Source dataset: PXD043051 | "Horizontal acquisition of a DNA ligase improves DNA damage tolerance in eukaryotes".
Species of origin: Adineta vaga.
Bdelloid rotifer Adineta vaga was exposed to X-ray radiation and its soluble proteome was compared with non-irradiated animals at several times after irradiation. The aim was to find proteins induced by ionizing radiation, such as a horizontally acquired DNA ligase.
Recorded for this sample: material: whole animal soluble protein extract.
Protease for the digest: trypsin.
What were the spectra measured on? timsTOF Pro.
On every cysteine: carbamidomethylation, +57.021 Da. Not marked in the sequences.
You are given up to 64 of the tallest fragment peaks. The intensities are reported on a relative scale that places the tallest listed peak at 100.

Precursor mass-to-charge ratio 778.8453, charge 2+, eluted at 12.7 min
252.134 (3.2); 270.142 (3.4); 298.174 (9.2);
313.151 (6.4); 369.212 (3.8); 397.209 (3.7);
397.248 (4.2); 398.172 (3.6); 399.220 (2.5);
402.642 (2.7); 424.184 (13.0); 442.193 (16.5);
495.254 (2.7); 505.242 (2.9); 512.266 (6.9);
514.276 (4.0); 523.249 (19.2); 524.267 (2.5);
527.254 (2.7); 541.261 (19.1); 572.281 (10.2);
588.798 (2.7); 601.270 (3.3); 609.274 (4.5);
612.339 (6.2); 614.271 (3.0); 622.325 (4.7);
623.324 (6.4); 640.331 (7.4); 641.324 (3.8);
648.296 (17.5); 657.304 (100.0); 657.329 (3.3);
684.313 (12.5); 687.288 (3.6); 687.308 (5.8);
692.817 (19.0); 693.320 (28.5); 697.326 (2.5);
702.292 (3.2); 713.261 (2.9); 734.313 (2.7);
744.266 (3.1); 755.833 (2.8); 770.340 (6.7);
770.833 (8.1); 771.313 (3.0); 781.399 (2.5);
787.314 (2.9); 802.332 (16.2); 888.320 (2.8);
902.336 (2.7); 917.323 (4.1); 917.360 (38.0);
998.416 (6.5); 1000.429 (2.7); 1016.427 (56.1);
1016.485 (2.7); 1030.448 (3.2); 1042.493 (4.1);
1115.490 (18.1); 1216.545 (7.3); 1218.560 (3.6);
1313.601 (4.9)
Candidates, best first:
1. GDAPTVVDDDSSNHK | near certain, 99%
Modifications: none; Theoretical neutral mass: 1555.6750 Da; Precursor mass error: +0.6 ppm; Explained intensity: 77%; Cleavages seen: 9 of 14; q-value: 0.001
Marked peaks:
298.17  PTV internal
369.21  APTV internal
397.25  PTVV internal
424.18  b5-H2O
442.19  b5
523.25  b6-H2O
541.26  b6
572.28  y5
612.34  a7
622.33  b7-H2O
640.33  b7
648.30  y12-H2O^2
657.30  y12^2
684.31  y13-NH3^2
687.31  y6
692.82  y13^2
693.32  y13^2+i
770.34  precursor-NH3^2
802.33  y7
917.36  y8
998.42  y9-H2O
1016.43  y9
1115.49  y10
1216.55  y11
1313.60  y12